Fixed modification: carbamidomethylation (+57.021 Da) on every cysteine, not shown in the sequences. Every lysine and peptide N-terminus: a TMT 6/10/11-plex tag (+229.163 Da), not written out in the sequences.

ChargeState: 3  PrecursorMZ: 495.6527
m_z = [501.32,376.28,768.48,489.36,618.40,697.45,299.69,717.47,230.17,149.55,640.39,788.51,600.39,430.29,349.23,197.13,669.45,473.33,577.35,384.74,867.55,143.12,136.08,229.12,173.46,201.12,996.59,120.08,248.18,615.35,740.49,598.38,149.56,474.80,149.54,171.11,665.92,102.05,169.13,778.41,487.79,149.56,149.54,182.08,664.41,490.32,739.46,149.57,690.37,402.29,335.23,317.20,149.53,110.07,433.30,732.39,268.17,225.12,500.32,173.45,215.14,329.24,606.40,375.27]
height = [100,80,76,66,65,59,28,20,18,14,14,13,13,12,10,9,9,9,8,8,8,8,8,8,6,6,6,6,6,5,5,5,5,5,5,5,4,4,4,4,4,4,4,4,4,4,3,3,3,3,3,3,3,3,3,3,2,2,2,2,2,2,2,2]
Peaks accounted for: 376.28 = y1, 489.36 = y2, 618.40 = y3, 717.47 = y4, 788.51 = y5, 317.20 = b1, 430.29 = b2, 501.32 = b3, 598.38 = b4, 697.45 = b5, 768.48 = b6, 867.55 = b7, 996.59 = b8, 600.39 = y3-H2O, 402.29 = a2, 473.33 = a3, 669.45 = a5, 740.49 = a6, 143.12 = int. VA-CO, 169.13 = int. PV-CO, 171.11 = int. VA, 197.13 = int. PV, 201.12 = int. VE-CO, 229.12 = int. VE, 268.17 = int. APV, 102.05 = imm E, 230.17 = cleaved tag
Sequence: SLAPVAVELK (99%)
Modifications: only the fixed ones
Calculated mass: 1483.9380 Da
Intensity explained: 76%
Backbone bonds with an ion: 9 of 9
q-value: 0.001
From protein: Phosphoglycerate kinase 2 (PGK2, P07205)
Residues: 77-86
Organism: Homo sapiens
Measured neutral mass: 1483.936 Da
Residues whose order the peaks leave open: none

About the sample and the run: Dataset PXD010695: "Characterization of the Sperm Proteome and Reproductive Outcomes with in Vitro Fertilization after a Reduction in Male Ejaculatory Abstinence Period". organism=Homo sapiens. Sperm proteins digested with trypsin; label-free LC-MS/MS proteomics and analysis of lysine modifications (trimethyl, butyryl, propionyl, malonyl). Sample details: material: sperm from semen; clinical group: normal. Protease used: trypsin. Run on Orbitrap Fusion, fragmented with HCD.